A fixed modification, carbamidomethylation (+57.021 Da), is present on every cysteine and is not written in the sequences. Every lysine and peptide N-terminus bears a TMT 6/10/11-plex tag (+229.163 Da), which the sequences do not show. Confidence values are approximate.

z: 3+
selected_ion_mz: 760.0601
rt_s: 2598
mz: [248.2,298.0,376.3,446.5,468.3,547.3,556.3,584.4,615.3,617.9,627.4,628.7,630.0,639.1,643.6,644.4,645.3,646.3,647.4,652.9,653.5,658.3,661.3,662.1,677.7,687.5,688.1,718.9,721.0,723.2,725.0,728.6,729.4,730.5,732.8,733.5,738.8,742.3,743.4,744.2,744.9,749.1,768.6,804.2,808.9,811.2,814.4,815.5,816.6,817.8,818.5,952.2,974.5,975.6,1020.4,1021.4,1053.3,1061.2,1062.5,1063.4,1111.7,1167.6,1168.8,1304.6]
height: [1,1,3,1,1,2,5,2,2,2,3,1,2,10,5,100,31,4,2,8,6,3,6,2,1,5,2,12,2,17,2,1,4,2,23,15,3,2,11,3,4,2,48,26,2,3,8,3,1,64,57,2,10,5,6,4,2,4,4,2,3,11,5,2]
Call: LEGEAYQFHCAVPGNK
Reliability: 99%
Modified residues: only the fixed ones
Molecular formula: C96[13C]8H158N24[15N]2O29S
Explained intensity: 62%
Bonds covered: 10 of 15
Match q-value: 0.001
Protein match: Intermembrane lipid transfer protein VPS13C (Vps13c, Q8BX70)
Organism: Mus musculus
Measured neutral mass: 2277.158 Da
Order not fixed by the main ion series: L1-E4, Y6-Q7, G14-N15
Fragment assignments: {"376.3": "y(1)", "547.3": "y(3)", "556.3": "y(8) 2+", "627.4": "y(4)-NH3", "644.4": "y(4)", "645.3": "y(4) M+1", "652.9": "b(9) 2+", "658.3": "b(4)", "729.4": "b(5)", "730.5": "b(5) M+1", "732.8": "b(10) 2+", "743.4": "y(5)", "744.2": "y(5) M+1", "768.6": "b(11) 2+", "808.9": "b(12)-H2O 2+", "814.4": "y(6)", "815.5": "y(6) M+1", "817.8": "b(12) 2+", "974.5": "y(7)", "975.6": "y(7) M+1", "1020.4": "b(7)", "1021.4": "b(7) M+1", "1167.6": "b(8)", "1304.6": "b(9)"}

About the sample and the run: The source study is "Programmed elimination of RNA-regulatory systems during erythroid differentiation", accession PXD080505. The study's record names Homo sapiens and Mus musculus. The sample: material: sorted blood reticulocytes; method: TMT multiplexed, SPS-MS3 with FAIMS; fraction: BPRP fraction 05. Proteolysis: trypsin. Fragmentation type: CID. Fragments were measured at unit resolution, so match them within 0.5 m/z.